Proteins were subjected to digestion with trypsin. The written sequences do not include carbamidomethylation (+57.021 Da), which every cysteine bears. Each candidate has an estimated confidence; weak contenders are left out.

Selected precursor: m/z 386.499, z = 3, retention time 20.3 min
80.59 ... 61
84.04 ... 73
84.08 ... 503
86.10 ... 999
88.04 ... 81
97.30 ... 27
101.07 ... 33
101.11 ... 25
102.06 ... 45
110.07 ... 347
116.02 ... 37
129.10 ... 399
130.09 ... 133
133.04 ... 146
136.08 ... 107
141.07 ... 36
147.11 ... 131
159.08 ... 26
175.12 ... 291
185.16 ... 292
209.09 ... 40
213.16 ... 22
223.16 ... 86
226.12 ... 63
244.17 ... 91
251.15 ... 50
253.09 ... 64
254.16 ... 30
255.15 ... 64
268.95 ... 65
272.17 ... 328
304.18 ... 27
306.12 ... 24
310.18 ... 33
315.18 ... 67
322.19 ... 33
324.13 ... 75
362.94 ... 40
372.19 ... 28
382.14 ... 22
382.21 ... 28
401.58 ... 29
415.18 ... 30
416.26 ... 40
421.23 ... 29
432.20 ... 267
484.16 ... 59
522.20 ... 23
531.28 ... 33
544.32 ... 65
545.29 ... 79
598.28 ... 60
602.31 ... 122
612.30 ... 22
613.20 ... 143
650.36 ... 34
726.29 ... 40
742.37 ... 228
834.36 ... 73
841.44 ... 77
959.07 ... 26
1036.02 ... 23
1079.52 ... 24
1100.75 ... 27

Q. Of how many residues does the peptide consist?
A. Length: 9 residues.

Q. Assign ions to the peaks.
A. E-H2O immonium 84.04, L/I immonium 86.10, D immonium 88.04, E immonium 102.06, H immonium 110.07, C(cam) immonium 133.04, a2+ 159.08, y1+ 175.12, internal DH 253.09, y2-H2O+ 254.16, y2-NH3+ 255.15, y2+ 272.17, b3-H2O+ 306.12, b3+ 324.13, y3-NH3+ 415.18, y3+ 432.20, b4+ 484.16, y4+ 545.29, b5+ 613.20, b6+ 726.29, y6+ 834.36

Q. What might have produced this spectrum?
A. ADHCELCPR
Estimated confidence: near certain

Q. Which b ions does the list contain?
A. b3, b4, b5 and b6.

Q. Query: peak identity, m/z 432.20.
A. m/z 432.20: y3+, the last 3 residues (CPR), charge 1+.

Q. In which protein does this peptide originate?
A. MRH domain-containing protein (A0A3Q0KQP6), residues 263 to 271.